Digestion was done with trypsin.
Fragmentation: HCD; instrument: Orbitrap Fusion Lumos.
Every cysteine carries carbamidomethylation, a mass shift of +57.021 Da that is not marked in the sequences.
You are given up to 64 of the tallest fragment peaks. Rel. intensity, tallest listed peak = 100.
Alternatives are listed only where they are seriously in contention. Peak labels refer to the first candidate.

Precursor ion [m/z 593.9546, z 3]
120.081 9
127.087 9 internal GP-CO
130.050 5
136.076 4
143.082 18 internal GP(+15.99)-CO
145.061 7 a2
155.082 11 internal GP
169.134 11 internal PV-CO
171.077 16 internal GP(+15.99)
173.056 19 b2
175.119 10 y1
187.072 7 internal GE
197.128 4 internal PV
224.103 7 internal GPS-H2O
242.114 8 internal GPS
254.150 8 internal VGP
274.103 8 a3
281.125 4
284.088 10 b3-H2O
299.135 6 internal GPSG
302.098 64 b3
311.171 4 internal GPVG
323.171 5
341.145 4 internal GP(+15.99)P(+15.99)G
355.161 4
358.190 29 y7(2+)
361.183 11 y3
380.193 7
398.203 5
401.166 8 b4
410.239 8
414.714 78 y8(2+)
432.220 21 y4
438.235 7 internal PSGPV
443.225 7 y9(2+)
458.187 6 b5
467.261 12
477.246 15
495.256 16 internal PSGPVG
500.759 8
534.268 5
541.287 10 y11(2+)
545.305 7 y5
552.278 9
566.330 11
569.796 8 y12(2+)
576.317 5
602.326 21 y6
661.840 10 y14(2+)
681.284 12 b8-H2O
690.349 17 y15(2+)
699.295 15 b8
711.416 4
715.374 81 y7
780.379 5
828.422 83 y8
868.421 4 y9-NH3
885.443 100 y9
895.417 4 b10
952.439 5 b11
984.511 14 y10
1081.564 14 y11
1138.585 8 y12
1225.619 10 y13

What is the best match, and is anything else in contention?
- DGEVGPSGPVGP(+15.99)P(+15.99)GLAGER (0.90)